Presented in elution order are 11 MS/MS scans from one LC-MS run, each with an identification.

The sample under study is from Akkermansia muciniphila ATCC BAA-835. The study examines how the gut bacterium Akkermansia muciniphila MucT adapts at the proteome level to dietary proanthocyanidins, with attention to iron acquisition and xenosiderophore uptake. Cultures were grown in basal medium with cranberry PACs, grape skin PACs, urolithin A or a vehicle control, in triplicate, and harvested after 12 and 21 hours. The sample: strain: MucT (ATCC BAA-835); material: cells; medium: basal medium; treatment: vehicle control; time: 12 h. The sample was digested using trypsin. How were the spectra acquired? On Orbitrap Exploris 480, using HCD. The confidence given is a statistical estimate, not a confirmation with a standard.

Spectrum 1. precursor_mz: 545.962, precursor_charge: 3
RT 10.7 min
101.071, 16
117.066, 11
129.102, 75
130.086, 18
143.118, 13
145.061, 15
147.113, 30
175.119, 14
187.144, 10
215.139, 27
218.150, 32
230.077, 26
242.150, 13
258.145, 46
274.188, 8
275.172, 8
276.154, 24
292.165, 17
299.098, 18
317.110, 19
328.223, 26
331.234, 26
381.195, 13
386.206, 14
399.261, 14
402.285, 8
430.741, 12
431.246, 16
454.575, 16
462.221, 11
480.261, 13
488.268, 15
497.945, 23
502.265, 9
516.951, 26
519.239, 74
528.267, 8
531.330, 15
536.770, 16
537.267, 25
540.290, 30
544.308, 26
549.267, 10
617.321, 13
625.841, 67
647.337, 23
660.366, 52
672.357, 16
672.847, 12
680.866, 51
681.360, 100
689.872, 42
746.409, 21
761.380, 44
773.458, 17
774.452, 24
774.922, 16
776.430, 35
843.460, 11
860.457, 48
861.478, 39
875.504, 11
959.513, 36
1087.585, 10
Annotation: immonium Q (101.071) | a2 (117.066) | y1-H2O (129.102) | y1-NH3 (130.086) | b2 (145.061) | y1 (147.113) | internal-LQ (242.150) | b3 (258.145) | y2 (276.154) | internal-YK (292.165) | y7^2 (381.195) | b4 (386.206) | y4 (462.221) | y9^2 (480.261) | y13^3 (497.945) | y14^3 (516.951) | y5 (519.239) | parent-NH3^3 (540.290) | y10^2 (544.308) | b5 (549.267) | y11-NH3^2 (617.321) | y11^2 (625.841) | y6 (647.337) | b13-NH3^2 (672.357) | b13^2 (680.866) | y12-NH3^2 (681.360) | y12^2 (689.872) | y13^2 (746.409) | y7 (761.380) | y14^2 (774.922) | b7 (776.430) | y8 (860.457) | b8 (875.504) | y9 (959.513)
Putative IDs:
* SGLQYKVVNKGGEEK (near certain)
PTMs: none; Organism: Akkermansia muciniphila; Observed mass: 1634.864 Da

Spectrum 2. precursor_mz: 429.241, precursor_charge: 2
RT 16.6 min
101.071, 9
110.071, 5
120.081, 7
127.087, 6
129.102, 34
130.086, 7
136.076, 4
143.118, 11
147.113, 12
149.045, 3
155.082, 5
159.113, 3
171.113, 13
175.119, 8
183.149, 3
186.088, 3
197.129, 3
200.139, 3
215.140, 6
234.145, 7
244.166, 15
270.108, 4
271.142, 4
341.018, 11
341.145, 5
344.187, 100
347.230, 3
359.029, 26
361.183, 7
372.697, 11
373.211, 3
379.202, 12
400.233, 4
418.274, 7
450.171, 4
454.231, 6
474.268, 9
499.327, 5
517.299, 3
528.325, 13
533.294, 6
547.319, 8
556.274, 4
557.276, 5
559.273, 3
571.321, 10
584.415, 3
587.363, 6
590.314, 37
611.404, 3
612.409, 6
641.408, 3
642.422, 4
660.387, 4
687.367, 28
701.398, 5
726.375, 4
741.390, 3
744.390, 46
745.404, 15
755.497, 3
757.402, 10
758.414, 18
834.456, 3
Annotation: internal-GP-CO (127.087) | y1-H2O (129.102) | y1-NH3 (130.086) | a2 (143.118) | y1 (147.113) | internal-GP (155.082) | b2 (171.113) | y2 (234.145) | internal-PGD (270.108) | internal-PGDA (341.145) | y7^2 (344.187) | y3 (347.230) | y8^2 (372.697) | internal-PGDAL (454.231) | y5 (533.294) | y6 (590.314) | y7 (687.367) | y8-H2O (726.375) | y8 (744.390)
Putative IDs:
* LGPGDALSK (near certain)
PTMs: none; Organism: Akkermansia muciniphila; Observed mass: 856.467 Da
Likely interfering peptide: VGNLIGER, 2+, precursor 429.25. Ions: y1 (175.119) | b3 (271.142) | y3 (361.183) | y4 (474.268) | y6 (701.398) | y7 (758.414)

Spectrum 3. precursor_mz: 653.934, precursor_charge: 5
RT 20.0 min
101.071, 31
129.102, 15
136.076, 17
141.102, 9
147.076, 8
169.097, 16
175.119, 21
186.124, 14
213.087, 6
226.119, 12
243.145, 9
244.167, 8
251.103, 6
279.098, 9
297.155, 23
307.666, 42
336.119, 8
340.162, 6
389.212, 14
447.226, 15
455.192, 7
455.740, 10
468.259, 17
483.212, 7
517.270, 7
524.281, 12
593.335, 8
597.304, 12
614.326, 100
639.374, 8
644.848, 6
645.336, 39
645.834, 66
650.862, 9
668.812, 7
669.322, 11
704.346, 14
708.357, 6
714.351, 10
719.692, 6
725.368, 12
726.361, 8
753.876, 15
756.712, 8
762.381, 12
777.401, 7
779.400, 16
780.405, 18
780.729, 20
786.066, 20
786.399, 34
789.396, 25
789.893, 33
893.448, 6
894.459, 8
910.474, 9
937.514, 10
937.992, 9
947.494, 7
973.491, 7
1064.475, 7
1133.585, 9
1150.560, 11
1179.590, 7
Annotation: immonium Q (101.071) | immonium Y (136.076) | y1 (147.076) | a2 (251.103) | b2 (279.098) | internal-QAP (297.155) | y5^2 (307.666) | b3 (336.119) | internal-PQN (340.162) | y3 (389.212) | y8-NH3^2 (447.226) | y8^2 (455.740) | internal-PQNK (468.259) | y4 (517.270) | y5-NH3 (597.304) | y5 (614.326) | b12^2 (668.812) | b13^2 (704.346) | b21^3 (719.692) | y6-NH3 (725.368) | b14^2 (753.876) | b22^3 (762.381) | b23^3 (786.066) | b23^3 M+1 (786.399) | b15^2 (789.396) | b15^2 M+1 (789.893) | y8-NH3 (893.448) | y8 (910.474)
Putative IDs:
* YDGFAVSYKHPAAVAPAKAPDQAPAQPQNKQ (very likely)
PTMs: none; Organism: Akkermansia muciniphila; Observed mass: 3264.634 Da

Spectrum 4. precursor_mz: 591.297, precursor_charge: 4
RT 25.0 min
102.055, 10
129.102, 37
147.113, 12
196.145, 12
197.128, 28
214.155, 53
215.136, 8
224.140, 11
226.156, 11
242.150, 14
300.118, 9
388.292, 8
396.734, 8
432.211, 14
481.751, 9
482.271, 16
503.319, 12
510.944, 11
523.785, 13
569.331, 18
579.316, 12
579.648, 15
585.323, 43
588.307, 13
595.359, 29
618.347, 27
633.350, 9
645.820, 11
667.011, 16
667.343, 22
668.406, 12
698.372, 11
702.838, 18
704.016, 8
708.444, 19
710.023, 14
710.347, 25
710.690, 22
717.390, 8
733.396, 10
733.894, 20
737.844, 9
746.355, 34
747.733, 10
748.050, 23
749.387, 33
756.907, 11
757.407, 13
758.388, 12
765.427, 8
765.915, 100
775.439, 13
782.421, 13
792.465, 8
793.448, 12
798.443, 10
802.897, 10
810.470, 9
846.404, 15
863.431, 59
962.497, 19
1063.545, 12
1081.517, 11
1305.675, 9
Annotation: immonium E (102.055) | y9^2 (523.785) | y10^2 (588.307) | y11^2 (645.820) | y12^2 (702.838) | y13-NH3^2 (737.844) | y13^2 (746.355) | b6 (758.388) | y14^2 (802.897)
Putative IDs:
* SKVQWEISNDEVTDRDTALR (very likely)
PTMs: none; Organism: Akkermansia muciniphila; Observed mass: 2361.159 Da
Likely interfering peptide: QLPKELTVNMDDKLK, 3+, precursor 591.33. Ions: y1 (147.113) | b2 (242.150) | y3 (388.292) | y4 (503.319) | y5 (618.347) | y6 (749.387) | b7 (810.470) | y7 (863.431) | y8 (962.497) | y9 (1063.545) | y11 (1305.675)

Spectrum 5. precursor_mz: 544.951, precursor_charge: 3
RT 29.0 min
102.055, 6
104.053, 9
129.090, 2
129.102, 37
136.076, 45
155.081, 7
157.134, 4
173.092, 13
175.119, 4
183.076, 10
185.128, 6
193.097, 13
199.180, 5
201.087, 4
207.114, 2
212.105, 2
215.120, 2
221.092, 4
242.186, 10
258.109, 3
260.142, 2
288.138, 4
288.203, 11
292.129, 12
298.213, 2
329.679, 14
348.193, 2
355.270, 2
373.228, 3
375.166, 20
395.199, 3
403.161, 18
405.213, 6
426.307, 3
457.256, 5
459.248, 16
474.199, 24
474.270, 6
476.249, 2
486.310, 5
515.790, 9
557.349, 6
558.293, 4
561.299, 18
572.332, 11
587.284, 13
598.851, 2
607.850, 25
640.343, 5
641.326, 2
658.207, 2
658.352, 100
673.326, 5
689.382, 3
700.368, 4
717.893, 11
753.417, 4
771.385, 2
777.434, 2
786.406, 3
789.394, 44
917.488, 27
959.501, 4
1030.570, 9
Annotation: immonium Y (136.076) | y1 (175.119) | y4 (457.256) | y5 (558.293) | y6 (673.326) | y12-H2O^2 (700.368) | y7 (786.406)
Putative IDs:
* AGSQYVQLLDTPANR (very likely)
PTMs: none; Organism: Akkermansia muciniphila; Observed mass: 1631.831 Da
Likely interfering peptide: EAGYALIKMPSGEIR, 3+, precursor 545.63. Ions: b2 (201.087) | b3 (258.109) | y2 (288.203) | y4 (474.270) | y5 (561.299) | y6 (658.352) | y7 (789.394) | y8 (917.488) | y9 (1030.570)

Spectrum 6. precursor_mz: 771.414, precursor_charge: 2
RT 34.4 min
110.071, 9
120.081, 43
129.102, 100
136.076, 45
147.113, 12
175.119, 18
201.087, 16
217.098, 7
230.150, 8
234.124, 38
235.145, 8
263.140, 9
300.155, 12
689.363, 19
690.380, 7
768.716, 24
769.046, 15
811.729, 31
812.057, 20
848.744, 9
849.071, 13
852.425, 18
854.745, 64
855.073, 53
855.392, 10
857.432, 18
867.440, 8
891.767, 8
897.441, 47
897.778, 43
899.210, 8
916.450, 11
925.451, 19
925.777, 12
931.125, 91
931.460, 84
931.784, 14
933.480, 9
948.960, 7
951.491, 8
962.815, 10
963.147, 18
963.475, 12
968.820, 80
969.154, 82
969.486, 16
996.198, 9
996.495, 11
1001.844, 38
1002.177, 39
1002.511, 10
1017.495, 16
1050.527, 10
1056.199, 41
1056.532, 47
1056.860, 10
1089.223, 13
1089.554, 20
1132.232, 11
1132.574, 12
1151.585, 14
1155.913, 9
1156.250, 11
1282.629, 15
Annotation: immonium F (120.081) | y1-H2O (129.102) | immonium Y (136.076) | y1 (147.113) | b12-H2O^2 (689.363) | b8-NH3 (916.450) | b8 (933.480) | b10 (1151.585) | b11 (1282.629)
Putative IDs:
* ARLTYQEAFAMLK (very likely)
PTMs: none; Organism: Akkermansia muciniphila; Observed mass: 1540.813 Da

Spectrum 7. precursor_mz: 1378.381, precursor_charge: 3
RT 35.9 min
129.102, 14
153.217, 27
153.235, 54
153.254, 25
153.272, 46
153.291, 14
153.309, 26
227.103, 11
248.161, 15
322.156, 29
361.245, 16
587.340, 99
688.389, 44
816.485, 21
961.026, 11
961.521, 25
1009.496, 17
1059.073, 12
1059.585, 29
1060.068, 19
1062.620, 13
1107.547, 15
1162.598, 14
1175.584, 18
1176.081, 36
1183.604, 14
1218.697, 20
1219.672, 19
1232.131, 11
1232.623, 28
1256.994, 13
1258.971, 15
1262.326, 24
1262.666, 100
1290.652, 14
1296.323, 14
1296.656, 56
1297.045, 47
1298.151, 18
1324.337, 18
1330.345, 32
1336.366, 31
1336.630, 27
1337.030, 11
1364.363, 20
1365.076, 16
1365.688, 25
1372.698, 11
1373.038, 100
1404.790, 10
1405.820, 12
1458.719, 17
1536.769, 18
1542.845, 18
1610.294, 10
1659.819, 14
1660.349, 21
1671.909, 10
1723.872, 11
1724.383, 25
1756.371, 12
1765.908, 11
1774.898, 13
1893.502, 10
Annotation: y1-H2O (129.102) | y2 (248.161) | a2 (322.156) | y3 (361.245) | y5 (587.340) | y6 (688.389) | y7 (816.485) | y16^2 (961.026) | y18^2 (1059.073) | y9 (1062.620) | b20^2 (1175.584) | b20^2 M+1 (1176.081) | y11 (1218.697) | b21^2 (1232.131) | b21^2 M+1 (1232.623) | b22^2 (1296.656) | parent-NH3^3 (1372.698) | y12 (1404.790)
Putative IDs:
* WYPGGGIYRHVWLTESNPVHIEHWGVFVKTPEITK (very likely)
PTMs: none; Organism: Akkermansia muciniphila; Observed mass: 4132.121 Da

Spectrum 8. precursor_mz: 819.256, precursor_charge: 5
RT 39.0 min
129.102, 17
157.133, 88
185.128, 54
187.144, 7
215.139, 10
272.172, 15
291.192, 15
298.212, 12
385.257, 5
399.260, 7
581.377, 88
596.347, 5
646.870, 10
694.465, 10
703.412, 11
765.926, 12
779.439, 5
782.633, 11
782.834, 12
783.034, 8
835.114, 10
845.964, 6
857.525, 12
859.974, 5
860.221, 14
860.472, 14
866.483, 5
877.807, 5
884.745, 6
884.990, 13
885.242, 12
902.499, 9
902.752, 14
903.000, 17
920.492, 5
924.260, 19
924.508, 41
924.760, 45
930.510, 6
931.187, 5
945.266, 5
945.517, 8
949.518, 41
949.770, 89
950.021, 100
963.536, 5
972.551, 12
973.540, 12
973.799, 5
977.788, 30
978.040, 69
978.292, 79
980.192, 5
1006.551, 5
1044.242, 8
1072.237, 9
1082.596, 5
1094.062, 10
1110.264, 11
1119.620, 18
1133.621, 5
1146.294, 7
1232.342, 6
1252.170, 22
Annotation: a2 (157.133) | b2 (185.128) | internal-IT-CO (187.144) | internal-IT (215.139) | y2 (272.172) | y5^2 (291.192) | b3 (298.212) | y3 (385.257) | b4 (399.260) | y5 (581.377) | y6 (694.465) | y12^2 (765.926) | y21^3 (835.114) | y7 (857.525) | y22^3 (877.807) | y8 (972.551) | y9 (1119.620) | y29^3 (1146.294)
Putative IDs:
* AIITSAVGHLLEQKKPMTEEGKSLPWKFDYLPVIPR (very likely)
PTMs: none; Organism: Akkermansia muciniphila; Observed mass: 4091.244 Da

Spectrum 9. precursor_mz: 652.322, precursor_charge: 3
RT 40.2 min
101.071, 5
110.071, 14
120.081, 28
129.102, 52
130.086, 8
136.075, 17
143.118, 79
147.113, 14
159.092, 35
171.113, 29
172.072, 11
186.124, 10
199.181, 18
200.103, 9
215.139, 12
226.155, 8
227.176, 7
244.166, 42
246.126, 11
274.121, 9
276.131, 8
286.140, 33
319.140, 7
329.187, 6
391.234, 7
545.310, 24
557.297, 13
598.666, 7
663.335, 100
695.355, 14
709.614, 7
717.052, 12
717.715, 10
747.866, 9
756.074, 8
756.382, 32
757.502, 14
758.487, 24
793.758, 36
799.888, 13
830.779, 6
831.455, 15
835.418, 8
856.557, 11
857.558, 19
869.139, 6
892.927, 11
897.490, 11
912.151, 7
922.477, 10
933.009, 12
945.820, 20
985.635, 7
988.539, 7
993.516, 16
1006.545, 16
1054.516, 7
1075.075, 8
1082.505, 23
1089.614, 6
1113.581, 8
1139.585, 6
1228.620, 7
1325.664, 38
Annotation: immonium F (120.081) | y1-H2O (129.102) | y1-NH3 (130.086) | a2 (143.118) | y1 (147.113) | immonium W (159.092) | b2 (171.113) | y2-H2O (226.155) | y2 (244.166) | internal-SW-CO (246.126) | internal-SW (274.121) | b3 (286.140) | y3 (391.234) | y9^2 (557.297) | y11^2 (663.335) | y12-NH3^2 (747.866) | y12^2 (756.382) | y13^2 (799.888) | y14^2 (835.418) | y15^2 (892.927) | y9 (1113.581) | y10 (1228.620) | y11 (1325.664)
Putative IDs:
* GLDASWPDTNFRGFFPK (near certain)
PTMs: none; Organism: Akkermansia muciniphila; Observed mass: 1953.944 Da

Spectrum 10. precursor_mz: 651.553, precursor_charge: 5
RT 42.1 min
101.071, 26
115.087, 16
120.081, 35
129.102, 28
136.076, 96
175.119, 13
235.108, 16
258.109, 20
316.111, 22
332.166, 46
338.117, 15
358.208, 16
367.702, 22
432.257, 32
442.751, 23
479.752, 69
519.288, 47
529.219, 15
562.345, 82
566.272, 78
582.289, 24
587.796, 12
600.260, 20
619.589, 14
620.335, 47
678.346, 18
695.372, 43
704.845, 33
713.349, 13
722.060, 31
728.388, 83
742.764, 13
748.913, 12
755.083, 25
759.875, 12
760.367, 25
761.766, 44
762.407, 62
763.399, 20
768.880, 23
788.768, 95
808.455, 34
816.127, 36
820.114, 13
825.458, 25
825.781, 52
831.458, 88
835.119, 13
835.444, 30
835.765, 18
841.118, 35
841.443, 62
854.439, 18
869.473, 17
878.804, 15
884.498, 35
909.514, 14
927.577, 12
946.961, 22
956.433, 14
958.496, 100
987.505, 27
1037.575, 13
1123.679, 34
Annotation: immonium Q (101.071) | immonium F (120.081) | y1 (175.119) | a2 (235.108) | b5^2 (332.166) | y3-NH3 (358.208) | y4 (432.257) | y5 (519.288) | b4 (566.272) | y6 (620.335) | y20^3 (722.060) | y14^2 (728.388) | y21^3 (755.083) | y22^3 (788.768) | y23^3 (831.458) | b22^3 (841.118) | b23^3 (878.804)
Putative IDs:
* DFRFPVQTVIRPNLDFRGFAGSITSGSIR (very likely)
PTMs: none; Organism: Akkermansia muciniphila; Observed mass: 3252.729 Da
Likely interfering peptide: APENGILLYGGYVADKWVAIPVAEKLKPGGK, 5+, precursor 651.57. Ions: b6 (582.289) | b7 (695.372) | b8 (808.455) | y11 (1123.679)

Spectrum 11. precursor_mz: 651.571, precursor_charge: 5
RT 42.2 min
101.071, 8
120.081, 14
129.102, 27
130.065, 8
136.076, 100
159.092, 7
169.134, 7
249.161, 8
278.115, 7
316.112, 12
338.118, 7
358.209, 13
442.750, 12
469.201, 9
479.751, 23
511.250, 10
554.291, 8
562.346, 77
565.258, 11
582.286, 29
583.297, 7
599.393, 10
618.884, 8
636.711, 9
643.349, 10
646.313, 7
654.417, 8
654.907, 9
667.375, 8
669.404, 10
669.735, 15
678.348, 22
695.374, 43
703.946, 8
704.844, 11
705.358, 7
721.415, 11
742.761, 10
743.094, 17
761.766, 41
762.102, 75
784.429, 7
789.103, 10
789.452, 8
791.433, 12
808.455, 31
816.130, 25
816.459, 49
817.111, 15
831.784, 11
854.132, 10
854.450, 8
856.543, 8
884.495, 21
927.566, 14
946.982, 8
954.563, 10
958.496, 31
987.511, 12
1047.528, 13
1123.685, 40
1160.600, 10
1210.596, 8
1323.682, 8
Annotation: y1-H2O (129.102) | immonium Y (136.076) | immonium W (159.092) | internal-YGG (278.115) | y4 (358.209) | b5 (469.201) | internal-PENGI (511.250) | a6 (554.291) | y11^2 (562.346) | b6-NH3 (565.258) | b6 (582.286) | y6 (599.393) | y12^2 (618.884) | y13^2 (654.417) | a7 (667.375) | y19^3 (669.404) | y19^3 M+1 (669.735) | b7-NH3 (678.348) | b7 (695.374) | y14^2 (703.946) | y21^3 (742.761) | y21^3 M+1 (743.094) | y22^3 (761.766) | y22^3 M+1 (762.102) | b8-NH3 (791.433) | b8 (808.455) | y23^3 (816.130) | y23^3 M+1 (816.459) | y9 (927.566) | y11 (1123.685)
Putative IDs:
* APENGILLYGGYVADKWVAIPVAEKLKPGGK (very likely)
PTMs: none; Organism: Akkermansia muciniphila; Observed mass: 3252.819 Da